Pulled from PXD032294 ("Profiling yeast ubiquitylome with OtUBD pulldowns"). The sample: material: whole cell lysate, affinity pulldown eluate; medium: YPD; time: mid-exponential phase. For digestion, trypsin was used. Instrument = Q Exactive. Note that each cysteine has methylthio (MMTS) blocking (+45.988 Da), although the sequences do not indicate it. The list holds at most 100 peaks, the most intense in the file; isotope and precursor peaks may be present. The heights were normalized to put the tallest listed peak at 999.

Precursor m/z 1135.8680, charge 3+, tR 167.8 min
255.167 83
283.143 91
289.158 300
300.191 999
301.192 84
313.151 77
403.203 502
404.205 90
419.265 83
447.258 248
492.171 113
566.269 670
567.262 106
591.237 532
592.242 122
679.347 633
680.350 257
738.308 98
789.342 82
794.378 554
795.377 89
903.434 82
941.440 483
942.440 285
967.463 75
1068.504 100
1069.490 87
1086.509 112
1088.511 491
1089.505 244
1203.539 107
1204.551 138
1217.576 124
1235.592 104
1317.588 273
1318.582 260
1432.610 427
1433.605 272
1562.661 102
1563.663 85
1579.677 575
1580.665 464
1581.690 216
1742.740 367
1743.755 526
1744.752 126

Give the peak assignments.
289.158 y2; 403.203 y3; 566.269 y4; 679.347 y5; 794.378 y6; 941.440 y7; 1088.511 y8; 1203.539 y9; 1317.588 y10; 1432.610 y11; 1579.677 y12; 1742.740 y13; 300.191 b3; 447.258 b4; 1235.592 b11; 1562.661 y12-NH3; 1217.576 b11-H2O; 419.265 a4; 313.151 internal PQS; 492.171 internal FDND; 591.237 internal PQSYD; 301.192 b3 iso1; 404.205 y3 iso1; 592.242 internal PQSYD iso1; 680.350 y5 iso1; 795.377 y6 iso1; 942.440 y7 iso1; 1089.505 y8 iso1; 1204.551 y9 iso1; 1318.582 y10 iso1; 1433.605 y11 iso1; 1563.663 y12-NH3 iso1; 1743.755 y13 iso1; 1744.752 y13 iso2

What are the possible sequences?
SVIFPQSYDPTITTLYFDNDFFDLYNNR (confident)

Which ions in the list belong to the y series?
y2, y3, y4, y5, y6, y7, y8, y9, y10, y11, y12 and y13.

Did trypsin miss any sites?
No site was missed.